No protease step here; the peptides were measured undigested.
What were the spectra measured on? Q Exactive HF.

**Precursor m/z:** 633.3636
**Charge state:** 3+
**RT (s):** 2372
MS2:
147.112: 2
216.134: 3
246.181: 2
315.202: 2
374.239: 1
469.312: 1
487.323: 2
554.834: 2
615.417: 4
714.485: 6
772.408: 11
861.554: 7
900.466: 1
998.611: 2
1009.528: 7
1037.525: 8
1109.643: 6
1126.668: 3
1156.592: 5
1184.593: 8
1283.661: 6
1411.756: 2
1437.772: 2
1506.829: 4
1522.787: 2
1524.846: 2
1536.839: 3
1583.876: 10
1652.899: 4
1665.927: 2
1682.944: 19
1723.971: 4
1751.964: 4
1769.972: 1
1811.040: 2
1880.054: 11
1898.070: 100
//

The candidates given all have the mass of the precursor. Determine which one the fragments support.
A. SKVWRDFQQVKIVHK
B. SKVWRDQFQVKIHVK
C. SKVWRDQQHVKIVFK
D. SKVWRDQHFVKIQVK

Answer: D
Matched b and y ions per candidate: 9 for A, 13 for B, 11 for C and 23 for D.

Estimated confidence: 99%
Matched peaks: {"y1": 147.112, "b2": 216.134, "y2": 246.181, "b3": 315.202, "y3": 374.239, "y4-H2O": 469.312, "y4": 487.323, "y5": 615.417, "y6": 714.485, "b6": 772.408, "y7": 861.554, "b7": 900.466, "y8": 998.611, "a8": 1009.528, "b8": 1037.525, "y9-NH3": 1109.643, "y9": 1126.668, "a9": 1156.592, "b9": 1184.593, "b10": 1283.661, "b11": 1411.756, "b12-H2O": 1506.829, "b12": 1524.846, "y12": 1583.876, "b13": 1652.899, "y13-NH3": 1665.927, "y13": 1682.944, "a14": 1723.971, "b14": 1751.964, "y14": 1811.040, "prec": 1898.070}